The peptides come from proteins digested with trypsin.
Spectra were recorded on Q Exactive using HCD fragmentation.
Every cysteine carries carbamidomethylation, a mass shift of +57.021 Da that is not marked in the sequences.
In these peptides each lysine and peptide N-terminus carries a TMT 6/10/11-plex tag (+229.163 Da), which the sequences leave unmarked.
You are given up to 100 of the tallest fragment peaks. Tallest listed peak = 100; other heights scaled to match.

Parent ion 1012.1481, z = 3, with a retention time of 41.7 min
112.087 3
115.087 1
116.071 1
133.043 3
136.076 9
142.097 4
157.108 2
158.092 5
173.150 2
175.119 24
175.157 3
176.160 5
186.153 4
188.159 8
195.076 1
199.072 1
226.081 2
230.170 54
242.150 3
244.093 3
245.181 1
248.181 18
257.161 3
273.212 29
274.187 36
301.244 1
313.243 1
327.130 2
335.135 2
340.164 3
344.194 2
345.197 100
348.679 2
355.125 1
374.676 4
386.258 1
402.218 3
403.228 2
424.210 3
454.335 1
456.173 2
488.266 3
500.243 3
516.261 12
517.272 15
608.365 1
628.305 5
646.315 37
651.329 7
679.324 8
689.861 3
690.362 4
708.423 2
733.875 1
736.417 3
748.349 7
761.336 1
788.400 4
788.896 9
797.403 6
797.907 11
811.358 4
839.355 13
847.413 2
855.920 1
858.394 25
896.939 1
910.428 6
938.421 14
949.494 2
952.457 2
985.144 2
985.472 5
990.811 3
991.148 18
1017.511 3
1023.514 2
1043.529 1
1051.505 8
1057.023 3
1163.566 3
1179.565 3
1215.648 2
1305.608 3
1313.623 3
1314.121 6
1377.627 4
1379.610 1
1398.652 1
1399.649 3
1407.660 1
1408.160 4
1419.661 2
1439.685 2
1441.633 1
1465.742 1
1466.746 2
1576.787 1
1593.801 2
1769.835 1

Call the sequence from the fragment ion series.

With a charge of 3+, the precursor at m/z 1012.1481 amounts to 3033.422 Da as a neutral molecule.

Starting from water plus a proton (19.018), the y series reads from the C-terminus:
y1 175.119: +156.101 = R
y2 274.187: +99.068 = V
y3 403.228: +129.041 = E
y4 517.272: +114.044 = N
y5 646.315: +129.043 = E
y6 761.336: +115.021 = D
y7 858.394: +97.058 = P
y8 1215.648: +357.254 = K(+229.16)
y10 1465.742: +250.094 = possibly S + Y
y11 1593.801: +128.059 = Q
Delta mass, final y ion to intact peptide (MH+): 1440.63 = an unassigned stretch

b ladder as read from the N-terminus, with a proton (1.007) as the base:
b1 345.197: +344.190 = possibly D, after taking off the terminal +229.16
b2 402.218: +57.021 = G
b3 516.261: +114.043 = N
b4 679.324: +163.063 = Y
b5 839.355: +160.031 = C(+57.02)
b6 938.421: +99.066 = V
b7 1051.505: +113.084 = L/I
b8 1179.565: +128.060 = Q
b10 1441.633: +262.068 = possibly D + M(+15.99), or M + M

What the steps support is [gap 344.190]GNYCVLQ[gap 262.068]Q[gap 250.094]KPDENEVR; they leave the rest open. L is written for L/I.

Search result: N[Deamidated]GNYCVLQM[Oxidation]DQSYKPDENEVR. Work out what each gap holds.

The gap of 344.190 is [TMT6plex]-N[Deamidated], calculated 344.190.
The gap of 262.068 is M[Oxidation]D, calculated 262.062.
The gap of 250.094 is SY, calculated 250.095.
Peptide mass: 3033.421 Da (calculated).

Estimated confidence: confident
Labelled peaks:
  112.087 Imm-R-NH3
  133.043 Imm-C(cam)
  136.076 Imm-Y
  157.108 y1-H2O
  158.092 y1-NH3
  175.119 y1
  230.170 whole tag
  242.150 int. LQ
  244.093 int. DQ
  257.161 y2-NH3
  274.187 y2
  335.135 int. GNY
  345.197 b1
  402.218 b2
  403.228 y3
  456.173 int. PDEN
  488.266 a3
  500.243 y4-NH3
  516.261 b3
  517.272 y4
  628.305 y5-H2O
  646.315 y5
  651.329 a4
  679.324 b4
  689.861 y9^2
  690.362 y9^2 iso1
  736.417 int. QSYK
  761.336 y6
  788.400 y11-H2O^2
  788.896 y11-NH3^2
  797.403 y11^2
  797.907 y11^2 iso1
  811.358 a5
  839.355 b5
  858.394 y7
  910.428 a6
  938.421 b6
  990.811 precursor-CH4SO^3
  1023.514 a7
  1051.505 b7
  1179.565 b8
  1215.648 y8
  1377.627 b10-CH4SO
  1441.633 b10
  1465.742 y10
  1466.746 y10 iso1
  1576.787 y11-NH3
  1593.801 y11